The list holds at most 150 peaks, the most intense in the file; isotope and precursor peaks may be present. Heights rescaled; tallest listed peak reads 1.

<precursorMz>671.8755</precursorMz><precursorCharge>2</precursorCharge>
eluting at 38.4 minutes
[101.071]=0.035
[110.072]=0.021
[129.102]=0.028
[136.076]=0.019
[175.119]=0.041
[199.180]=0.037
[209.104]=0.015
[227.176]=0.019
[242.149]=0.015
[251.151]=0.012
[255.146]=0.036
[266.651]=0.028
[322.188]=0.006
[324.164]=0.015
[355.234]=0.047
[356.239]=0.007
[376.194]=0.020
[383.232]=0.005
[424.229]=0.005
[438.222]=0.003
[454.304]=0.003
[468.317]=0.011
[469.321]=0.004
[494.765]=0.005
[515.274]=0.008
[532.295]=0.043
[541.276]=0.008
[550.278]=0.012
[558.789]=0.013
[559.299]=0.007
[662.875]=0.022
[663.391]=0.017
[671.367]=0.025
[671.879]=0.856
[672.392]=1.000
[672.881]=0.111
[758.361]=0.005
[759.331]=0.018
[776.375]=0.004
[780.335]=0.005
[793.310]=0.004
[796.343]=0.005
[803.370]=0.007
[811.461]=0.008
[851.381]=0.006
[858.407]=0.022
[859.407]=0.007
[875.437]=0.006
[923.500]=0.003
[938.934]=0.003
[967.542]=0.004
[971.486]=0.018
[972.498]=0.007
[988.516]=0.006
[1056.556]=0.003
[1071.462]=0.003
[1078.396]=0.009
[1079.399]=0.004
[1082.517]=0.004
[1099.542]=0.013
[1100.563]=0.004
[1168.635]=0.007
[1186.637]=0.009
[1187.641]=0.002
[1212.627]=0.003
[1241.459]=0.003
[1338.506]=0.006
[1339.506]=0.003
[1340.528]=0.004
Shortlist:
1) LLQLVEDRGSGR (very strong)
Modified residues: none | Precursor error: -0.0 ppm | Bonds covered: 8 of 11 | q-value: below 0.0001 | Protein's organism: Mus musculus | Observed mass: 1341.736 Da | Order not fixed by the main ion series: G9-G11
Peak assignments: imm. Q (101.071), y1 (175.119), a2 (199.180), b2 (227.176), int LQ (242.149), y6^2 (324.164), b3 (355.234), b3 isotope (356.239), y4 (376.194), y8^2 (438.222), int LQLV (454.304), b4 (468.317), b4 isotope (469.321), y9^2 (494.765), y5-17 (515.274), y5 (532.295), y10-17^2 (550.278), y10^2 (558.789), p-18^2 (662.875), p^2 (671.879), y7-18 (758.361), y7-17 (759.331), y7 (776.375), b7 (811.461), y8-17 (858.407), y8-17 isotope (859.407), y8 (875.437), b8 (967.542), y9-17 (971.486), y9-17 isotope (972.498), y9 (988.516), y10-17 (1099.542), b11 (1168.635), y11-17 (1212.627)

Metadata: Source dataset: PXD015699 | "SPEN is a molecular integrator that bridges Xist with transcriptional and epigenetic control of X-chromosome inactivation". Sample origin: Mus musculus. The sample: material: nuclear extract; extract: GFP-trap immunoprecipitate. Enzymatic digestion was performed using trypsin. The mass spectrometer used was Q Exactive HF-X, with HCD as the fragmentation method.